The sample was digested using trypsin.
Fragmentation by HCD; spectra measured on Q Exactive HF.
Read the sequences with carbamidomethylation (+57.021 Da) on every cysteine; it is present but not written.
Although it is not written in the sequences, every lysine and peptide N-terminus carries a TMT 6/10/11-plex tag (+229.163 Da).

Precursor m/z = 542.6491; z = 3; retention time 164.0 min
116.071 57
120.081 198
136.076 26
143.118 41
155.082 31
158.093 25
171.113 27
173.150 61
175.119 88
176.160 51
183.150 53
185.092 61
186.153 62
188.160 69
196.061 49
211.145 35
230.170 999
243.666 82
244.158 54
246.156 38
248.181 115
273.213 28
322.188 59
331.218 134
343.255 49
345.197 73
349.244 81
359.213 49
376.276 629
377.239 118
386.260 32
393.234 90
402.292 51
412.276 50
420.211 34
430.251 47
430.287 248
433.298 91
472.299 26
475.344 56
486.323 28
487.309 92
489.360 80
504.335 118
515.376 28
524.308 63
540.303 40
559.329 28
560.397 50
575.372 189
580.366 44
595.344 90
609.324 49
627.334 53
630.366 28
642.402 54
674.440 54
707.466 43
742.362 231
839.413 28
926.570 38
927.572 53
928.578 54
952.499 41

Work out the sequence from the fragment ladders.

For precursor m/z 542.6491 and charge 3+: neutral mass 1624.925 Da.

y ions in order from the C-terminus, measured from water plus a proton (19.018):
y1 376.276: +357.258 = K(+229.16)
y2 504.335: +128.059 = Q
y3 575.372: +71.037 = A
y4 674.440: +99.068 = V
Subtracting the last y ion from MH+: 951.49 = residues not identified by this step

Series: b; read from: N-terminus; start: a proton (1.007):
b1 393.234: +392.227 = Y with the terminal +229.16
b2 540.303: +147.069 = F
b3 627.334: +87.031 = S
b4 742.362: +115.028 = D
b5 839.413: +97.051 = P
b6 952.499: +113.086 = L/I

Peptide match YFSDPLVAQK; calc. mass 1624.923 Da. Caveat: nothing in these steps tells L from I.

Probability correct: 99%
Interpreted peaks: imm. F 120.081, imm. Y 136.076, tag ion 230.170, y2-NH3++ 244.158, y1 376.276, b1 393.234, y2-H2O 486.323, y2-NH3 487.309, y2 504.335, b2 540.303, y3 575.372, b3-H2O 609.324, b3 627.334, y4 674.440, b4 742.362, b5 839.413, b6 952.499